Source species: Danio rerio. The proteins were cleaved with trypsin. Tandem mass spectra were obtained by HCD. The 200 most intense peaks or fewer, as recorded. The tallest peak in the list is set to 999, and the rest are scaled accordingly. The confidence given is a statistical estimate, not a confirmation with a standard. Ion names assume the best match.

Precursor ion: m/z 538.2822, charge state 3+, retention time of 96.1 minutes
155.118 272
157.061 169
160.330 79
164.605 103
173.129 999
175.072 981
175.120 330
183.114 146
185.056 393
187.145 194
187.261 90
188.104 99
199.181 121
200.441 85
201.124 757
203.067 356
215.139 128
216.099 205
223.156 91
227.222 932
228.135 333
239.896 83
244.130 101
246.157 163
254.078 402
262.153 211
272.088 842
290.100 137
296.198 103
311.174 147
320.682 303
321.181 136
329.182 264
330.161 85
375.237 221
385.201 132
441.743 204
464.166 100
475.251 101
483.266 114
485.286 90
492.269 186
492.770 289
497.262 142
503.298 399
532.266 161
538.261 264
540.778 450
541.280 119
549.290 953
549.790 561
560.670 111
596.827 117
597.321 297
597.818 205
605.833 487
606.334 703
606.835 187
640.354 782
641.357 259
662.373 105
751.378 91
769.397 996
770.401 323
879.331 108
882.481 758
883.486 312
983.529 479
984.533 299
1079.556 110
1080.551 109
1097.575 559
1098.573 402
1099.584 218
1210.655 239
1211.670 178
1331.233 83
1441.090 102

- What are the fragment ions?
  173.129 → internal-SI-CO
175.072 → a2
175.120 → y1
183.114 → internal-SI-H2O
185.056 → b2-H2O
187.145 → internal-TL-CO
188.104 → internal-NT-CO
201.124 → internal-SI
203.067 → b2
215.139 → internal-TL
216.099 → internal-NT
228.135 → internal-IN
262.153 → y2
272.088 → b3-H2O
290.100 → b3
311.174 → internal-INT-H2O
320.682 → y5²⁺
321.181 → y5²⁺ isotope
329.182 → internal-INT
375.237 → y3
385.201 → y6²⁺
441.743 → y7²⁺
483.266 → y8-H2O²⁺
485.286 → y4-H2O
492.269 → y8²⁺
503.298 → y4
540.778 → y9-NH3²⁺
541.280 → y9-NH3²⁺ isotope
549.290 → y9²⁺
549.790 → y9²⁺ isotope
596.827 → y10-H2O²⁺
597.321 → y10-NH3²⁺
597.818 → y10-NH3²⁺ isotope
605.833 → y10²⁺
606.334 → y10²⁺ isotope
606.835 → y10²⁺ 2nd isotope
640.354 → y5
641.357 → y5 isotope
662.373 → y11²⁺
769.397 → y6
770.401 → y6 isotope
882.481 → y7
883.486 → y7 isotope
983.529 → y8
984.533 → y8 isotope
1079.556 → y9-H2O
1080.551 → y9-H2O isotope
1097.575 → y9
1098.573 → y9 isotope
1099.584 → y9 2nd isotope
1210.655 → y10

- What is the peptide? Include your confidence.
  DSSIINTLEHQLSR
Reliability: 99%

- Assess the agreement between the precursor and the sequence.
  Error in ppm: +1.9 (calculated m/z 538.2812).

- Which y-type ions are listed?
  y1, y2, y3, y4, y5, y6, y7, y8, y9, y10 and y11.

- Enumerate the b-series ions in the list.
  b2 and b3.